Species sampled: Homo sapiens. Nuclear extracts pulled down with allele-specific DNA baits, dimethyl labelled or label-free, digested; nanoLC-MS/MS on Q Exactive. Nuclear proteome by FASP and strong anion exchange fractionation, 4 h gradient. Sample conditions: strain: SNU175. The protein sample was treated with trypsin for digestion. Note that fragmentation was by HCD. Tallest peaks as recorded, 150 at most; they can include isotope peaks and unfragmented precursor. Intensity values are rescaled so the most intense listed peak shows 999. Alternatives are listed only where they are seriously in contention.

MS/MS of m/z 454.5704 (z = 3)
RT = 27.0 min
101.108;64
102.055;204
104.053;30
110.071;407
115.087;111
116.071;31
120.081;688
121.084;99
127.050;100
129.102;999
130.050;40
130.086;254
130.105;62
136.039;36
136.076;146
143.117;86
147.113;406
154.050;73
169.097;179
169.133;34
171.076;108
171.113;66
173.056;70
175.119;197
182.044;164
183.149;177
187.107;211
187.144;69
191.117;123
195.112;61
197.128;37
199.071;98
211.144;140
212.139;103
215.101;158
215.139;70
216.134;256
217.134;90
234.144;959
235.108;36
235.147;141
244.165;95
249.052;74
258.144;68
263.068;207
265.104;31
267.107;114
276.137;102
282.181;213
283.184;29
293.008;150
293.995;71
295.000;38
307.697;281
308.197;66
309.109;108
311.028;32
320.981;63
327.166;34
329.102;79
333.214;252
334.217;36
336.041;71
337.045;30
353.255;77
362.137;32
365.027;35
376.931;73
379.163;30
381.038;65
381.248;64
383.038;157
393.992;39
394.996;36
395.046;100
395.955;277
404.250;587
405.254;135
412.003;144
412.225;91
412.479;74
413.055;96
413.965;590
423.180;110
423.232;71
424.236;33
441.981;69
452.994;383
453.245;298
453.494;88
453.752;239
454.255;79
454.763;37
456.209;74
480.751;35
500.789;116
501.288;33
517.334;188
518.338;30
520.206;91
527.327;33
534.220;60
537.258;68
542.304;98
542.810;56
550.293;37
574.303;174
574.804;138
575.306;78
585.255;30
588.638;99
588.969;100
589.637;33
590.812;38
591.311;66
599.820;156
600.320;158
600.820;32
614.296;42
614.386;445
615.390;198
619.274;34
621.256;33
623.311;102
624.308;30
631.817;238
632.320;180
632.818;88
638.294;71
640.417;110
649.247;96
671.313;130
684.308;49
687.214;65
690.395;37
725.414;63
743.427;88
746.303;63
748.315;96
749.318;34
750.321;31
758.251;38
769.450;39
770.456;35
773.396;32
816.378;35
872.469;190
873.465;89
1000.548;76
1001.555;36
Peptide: VDM(+15.99)KEEPLAVSK
Confidence: high
Theoretical neutral mass: 1360.6908 Da
Error: -1.1 ppm
Share of listed intensity explained: 47%
Cleavages seen: 11 of 11
Neutral mass: 1360.689 Da
Fragment ions: K immonium (101.108), E immonium (102.055), M immonium (104.053), y1-H2O (129.102), y1-NH3 (130.086), y1-H2O isotope (130.105), y1 (147.113), a2 (187.107), b2 (215.101), y2-H2O (216.134), y2 (234.144), y2 isotope (235.147), int(AVS) (258.144), int(PLA) (282.181), int(PLA) isotope (283.184), y6²⁺ (307.697), y6²⁺ isotope (308.197), y3 (333.214), y3 isotope (334.217), b3 (362.137), int(PLAV) (381.248), y4 (404.250), y4 isotope (405.254), y9²⁺ (500.789), y9²⁺ isotope (501.288), y5 (517.334), y5 isotope (518.338), int(DM(+15.99)KE) (520.206), int(M(+15.99)KEE) (534.220), y10-CH4SO²⁺ (542.304), y10-CH4SO²⁺ isotope (542.810), y10²⁺ (574.303), y10²⁺ isotope (574.804), y10²⁺ 2nd isotope (575.306), y11-CH4SO²⁺ (599.820), y11-CH4SO²⁺ isotope (600.320), y11-CH4SO²⁺ 2nd isotope (600.820), y6 (614.386), y6 isotope (615.390), b5 (619.274), y11-NH3²⁺ (623.311), y11²⁺ (631.817), y11²⁺ isotope (632.320), y11²⁺ 2nd isotope (632.818), y7-H2O (725.414), y7 (743.427), b6 (748.315), b6 isotope (749.318), b6 2nd isotope (750.321), y8 (872.469), y8 isotope (873.465)